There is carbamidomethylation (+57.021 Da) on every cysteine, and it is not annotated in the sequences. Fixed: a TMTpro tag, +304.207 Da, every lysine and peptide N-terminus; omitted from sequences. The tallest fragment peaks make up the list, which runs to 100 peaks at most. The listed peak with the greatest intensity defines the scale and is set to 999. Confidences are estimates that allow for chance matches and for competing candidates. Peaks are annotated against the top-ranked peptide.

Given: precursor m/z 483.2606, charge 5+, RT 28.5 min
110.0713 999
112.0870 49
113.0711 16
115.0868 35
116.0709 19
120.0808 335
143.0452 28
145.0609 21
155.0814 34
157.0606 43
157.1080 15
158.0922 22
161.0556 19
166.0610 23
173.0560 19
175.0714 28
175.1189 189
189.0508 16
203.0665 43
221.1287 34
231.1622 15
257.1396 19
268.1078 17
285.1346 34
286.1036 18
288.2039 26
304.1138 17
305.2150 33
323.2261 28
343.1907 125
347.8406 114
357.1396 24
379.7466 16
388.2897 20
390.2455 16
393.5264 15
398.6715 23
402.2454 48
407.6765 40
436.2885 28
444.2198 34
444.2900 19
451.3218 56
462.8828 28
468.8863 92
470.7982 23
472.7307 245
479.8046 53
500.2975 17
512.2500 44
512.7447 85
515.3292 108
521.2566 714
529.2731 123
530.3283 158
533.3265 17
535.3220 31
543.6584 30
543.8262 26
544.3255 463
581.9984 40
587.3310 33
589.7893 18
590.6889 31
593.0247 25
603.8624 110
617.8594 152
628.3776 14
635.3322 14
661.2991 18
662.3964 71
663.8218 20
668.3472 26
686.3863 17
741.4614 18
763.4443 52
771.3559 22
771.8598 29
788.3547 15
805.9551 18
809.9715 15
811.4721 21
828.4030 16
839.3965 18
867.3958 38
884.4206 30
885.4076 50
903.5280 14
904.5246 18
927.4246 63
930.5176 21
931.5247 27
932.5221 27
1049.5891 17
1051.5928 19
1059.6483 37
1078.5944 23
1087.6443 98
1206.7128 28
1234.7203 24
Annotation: y1 175.12 | y4 529.27 | y5^2 343.19 | y7^2 444.22 | y8^2 472.73 | y9^2 521.26 | y9^3 347.84 | y10^2 589.79 | y10^3 393.53 | y13^2 771.36 | b1^2 231.16 | b4^2 379.75 | b5^2 436.29 | b6^2 479.80 | b7 1087.64 | b7^2 544.33 | b8 1234.72 | b8^2 617.86 | b9^2 686.39 | y1-H2O 157.11 | y1-NH3 158.09 | y4-NH3 512.25 | y5-NH3 668.35 | y8-NH3 927.42 | y9-NH3^2 512.74 | b3-NH3 628.38 | b4-NH3 741.46 | b6-H2O^2 470.80 | b7-H2O^2 535.32 | a7 1059.65 | a8 1206.71 | int(GS) 145.06 | int(PG) 155.08 | int(SD-CO) 175.07 | int(SD) 203.07 | int(FH-CO) 257.14 | int(FH) 285.13 | int(PGSD) 357.14 | immonium H 110.07 | immonium R-NH3 112.09 | immonium F 120.08 | cleaved tag 305.22 | y13^2 M+1 771.86
Proposed sequence: RPSLLSEFHPGSDRPQER
Probability correct: 99%
Close rivals: none found
Molecular formula: C98[13C]7H167N31[15N]2O32 | Calculated monoisotopic mass: 2411.2630 Da | Error: +1.5 ppm | Explained intensity: 71% | From protein: Nuclear receptor corepressor 1 (NCOR1, O75376) | Protein's organism: Homo sapiens | Measured neutral mass: 2411.267 Da

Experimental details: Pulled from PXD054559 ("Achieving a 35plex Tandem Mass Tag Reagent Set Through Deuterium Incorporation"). Origin (species): Homo sapiens. Sample details: material: cells. Digestion was done with trypsin. The peptide ions were fragmented by HCD.